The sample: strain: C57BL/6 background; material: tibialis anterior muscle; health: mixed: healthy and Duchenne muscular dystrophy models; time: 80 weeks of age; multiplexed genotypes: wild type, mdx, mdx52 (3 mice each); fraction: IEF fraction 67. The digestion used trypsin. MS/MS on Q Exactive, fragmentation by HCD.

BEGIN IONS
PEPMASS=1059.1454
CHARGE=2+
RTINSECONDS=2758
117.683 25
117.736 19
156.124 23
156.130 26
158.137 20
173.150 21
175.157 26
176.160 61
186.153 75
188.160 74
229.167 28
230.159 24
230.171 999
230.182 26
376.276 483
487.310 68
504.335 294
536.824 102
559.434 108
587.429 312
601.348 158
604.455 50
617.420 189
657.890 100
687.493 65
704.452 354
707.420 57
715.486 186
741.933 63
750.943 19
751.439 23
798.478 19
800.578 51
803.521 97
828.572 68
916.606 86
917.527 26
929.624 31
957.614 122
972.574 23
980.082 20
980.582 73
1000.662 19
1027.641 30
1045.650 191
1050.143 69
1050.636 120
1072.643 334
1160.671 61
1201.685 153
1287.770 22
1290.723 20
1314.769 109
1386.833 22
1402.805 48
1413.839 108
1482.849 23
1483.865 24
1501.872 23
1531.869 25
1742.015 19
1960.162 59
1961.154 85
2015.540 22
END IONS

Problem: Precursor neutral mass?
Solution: The neutral mass is 2116.276 Da, from (m/z − 1.00728) × 2.

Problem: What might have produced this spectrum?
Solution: [TMT6plex]-K[TMT6plex]QLEDELVSLQK[TMT6plex]
Estimated probability: 99%
Alternative assignments: none found

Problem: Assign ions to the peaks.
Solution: y1 at 376.276; y2 at 504.335; y3 at 617.420; y4 at 704.452; y5 at 803.521; y6 at 916.606; y7 at 1045.650; y8 at 1160.671; y10 at 1402.805; b1 at 587.429; b2 at 715.486; b3 at 828.572; b4 at 957.614; b5 at 1072.643; b6 at 1201.685; b6++ at 601.348; b7 at 1314.769; b7++ at 657.890; b8 at 1413.839; b8++ at 707.420; b9++ at 750.943; b11 at 1742.015; y2-NH3 at 487.310; y7-H2O at 1027.641; b9-H2O at 1482.849; b9-H2O++ at 741.933; b10-H2O++ at 798.478; a1 at 559.434; a2 at 687.493; a3 at 800.578; a4 at 929.624; precursor-H2O++ at 1050.143; precursor-NH3++ at 1050.636; cleaved tag at 230.171; b9++ isotope at 751.439

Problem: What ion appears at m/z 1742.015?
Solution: The ion b11 gives the peak at m/z 1742.015; it corresponds to the first 11 residues (KQLEDELVSLQ), charge 1+.